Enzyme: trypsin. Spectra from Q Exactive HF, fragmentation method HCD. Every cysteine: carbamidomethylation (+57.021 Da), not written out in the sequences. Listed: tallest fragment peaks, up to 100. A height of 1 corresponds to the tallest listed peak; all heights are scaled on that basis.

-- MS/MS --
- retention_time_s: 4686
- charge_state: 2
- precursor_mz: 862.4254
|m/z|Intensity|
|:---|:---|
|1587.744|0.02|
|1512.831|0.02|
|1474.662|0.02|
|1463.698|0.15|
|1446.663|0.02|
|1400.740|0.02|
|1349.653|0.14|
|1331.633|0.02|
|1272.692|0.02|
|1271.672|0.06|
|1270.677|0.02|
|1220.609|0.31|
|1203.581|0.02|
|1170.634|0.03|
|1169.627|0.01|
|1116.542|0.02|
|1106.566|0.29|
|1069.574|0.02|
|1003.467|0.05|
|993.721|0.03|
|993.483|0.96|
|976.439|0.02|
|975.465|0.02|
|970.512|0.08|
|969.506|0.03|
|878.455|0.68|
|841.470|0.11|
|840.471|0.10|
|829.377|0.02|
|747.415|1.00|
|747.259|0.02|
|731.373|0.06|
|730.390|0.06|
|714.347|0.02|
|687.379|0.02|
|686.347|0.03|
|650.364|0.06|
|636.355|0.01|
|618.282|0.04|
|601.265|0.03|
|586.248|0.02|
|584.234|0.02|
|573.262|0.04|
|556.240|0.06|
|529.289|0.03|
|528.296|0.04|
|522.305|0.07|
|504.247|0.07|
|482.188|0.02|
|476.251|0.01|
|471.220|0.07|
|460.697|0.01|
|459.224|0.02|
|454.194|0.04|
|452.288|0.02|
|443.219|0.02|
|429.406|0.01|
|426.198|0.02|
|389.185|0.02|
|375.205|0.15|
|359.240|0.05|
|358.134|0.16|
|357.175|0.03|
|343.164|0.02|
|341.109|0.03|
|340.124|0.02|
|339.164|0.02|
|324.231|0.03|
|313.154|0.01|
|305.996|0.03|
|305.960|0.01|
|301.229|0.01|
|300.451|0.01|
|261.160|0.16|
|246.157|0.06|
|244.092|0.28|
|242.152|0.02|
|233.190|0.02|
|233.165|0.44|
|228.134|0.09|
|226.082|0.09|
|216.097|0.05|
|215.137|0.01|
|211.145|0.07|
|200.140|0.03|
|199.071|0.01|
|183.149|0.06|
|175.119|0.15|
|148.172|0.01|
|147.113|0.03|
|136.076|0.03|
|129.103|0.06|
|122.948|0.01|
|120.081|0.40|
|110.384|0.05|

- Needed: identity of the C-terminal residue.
  Arginine, R.

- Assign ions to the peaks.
  120.081 → imm(F)
136.076 → imm(Y)
175.119 → y1
200.140 → int IN-CO
216.097 → int NE-CO
226.082 → int NE-H2O
228.134 → int IN
233.165 → a2
244.092 → int NE
246.157 → y2
261.160 → b2
340.124 → int NEN-H2O
343.164 → int NID
357.175 → int INE
358.134 → int NEN
359.240 → y3
375.205 → b3
389.185 → int PGAY
471.220 → int INEN
476.251 → a4
504.247 → b4
522.305 → y4
601.265 → b5-NH3
618.282 → b5
650.364 → y6
714.347 → b6-NH3
730.390 → y7-NH3
731.373 → b6
747.415 → y7
829.377 → b7-NH3
878.455 → y8
975.465 → y9-H2O
993.483 → y9
1106.566 → y10
1203.581 → y11-NH3
1220.609 → y11
1331.633 → y12-H2O
1349.653 → y12
1446.663 → y13-NH3
1463.698 → y13

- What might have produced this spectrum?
  FINENIDMPGAYLAR (99%)

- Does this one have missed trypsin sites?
  Count: 0.

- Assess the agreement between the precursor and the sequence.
  The m/z should be 862.4272 in theory, so the error is -2.1 ppm.

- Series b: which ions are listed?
  b2, b3, b4, b5 and b6.

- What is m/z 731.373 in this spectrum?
  It is b6 at m/z 731.373: the first 6 residues (FINENI), charge 1+.